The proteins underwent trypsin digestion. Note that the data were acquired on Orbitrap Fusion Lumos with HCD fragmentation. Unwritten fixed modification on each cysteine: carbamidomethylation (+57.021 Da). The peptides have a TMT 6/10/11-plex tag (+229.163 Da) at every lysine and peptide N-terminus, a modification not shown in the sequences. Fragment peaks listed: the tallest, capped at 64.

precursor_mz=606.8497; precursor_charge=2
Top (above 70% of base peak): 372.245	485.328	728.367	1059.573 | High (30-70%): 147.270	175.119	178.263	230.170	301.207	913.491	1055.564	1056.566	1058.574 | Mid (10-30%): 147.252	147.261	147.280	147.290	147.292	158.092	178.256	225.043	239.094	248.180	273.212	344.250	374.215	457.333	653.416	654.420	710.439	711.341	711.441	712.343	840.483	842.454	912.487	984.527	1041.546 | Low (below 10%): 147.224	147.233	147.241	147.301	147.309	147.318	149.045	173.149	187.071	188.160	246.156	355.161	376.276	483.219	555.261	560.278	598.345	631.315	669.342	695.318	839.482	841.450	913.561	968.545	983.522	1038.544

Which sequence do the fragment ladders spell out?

The precursor has m/z 606.8497 and charge 2+, which gives a neutral mass of 1211.685 Da.

Beginning at water plus a proton (19.018), read the y ions from the C-terminus:
y1 175.119: +156.101 = R
y2 246.156: +71.037 = A
y3 374.215: +128.059 = Q
y? 560.278: +186.063 = tentatively W, or A + D, or E + G, order unknown
y? 631.315: +71.037 = A
y? 728.367: +97.052 = P
y? 841.450: +113.083 = L/I
y? 912.487: +71.037 = A
Remaining mass between the last y ion and MH+: 300.21 = A with the terminal +229.16

Stepping through the b ions from the N-terminus, beginning from a proton (1.007):
b1 301.207: +300.200 = A with the terminal +229.16
b2 372.245: +71.038 = A
b3 485.328: +113.083 = L/I
b5 653.416: +168.088 = tentatively A + P, order unknown
b6 710.439: +57.023 = G
b7 839.482: +129.043 = E
The whole peptide (MH+ - H2O) lies 355.20 above the last b ion, matching an open gap

With a calculated mass of 1211.683 Da, AAIPAGEQAR is the matched peptide. The mass differences alone cannot distinguish L from I.

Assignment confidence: near certain
Peak annotations: y1 175.119, y2 246.156, y3 374.215, y5 560.278, y6 631.315, y7 728.367, y8 841.450, y9 912.487, b1 301.207, b2 372.245, b3 485.328, b5 653.416, b6 710.439, b7 839.482, y1-NH3 158.092, y7-NH3 711.341, a1 273.212, a2 344.250, a3 457.333, int PAGE 355.161, int PAGEQ 483.219, tag ion 230.170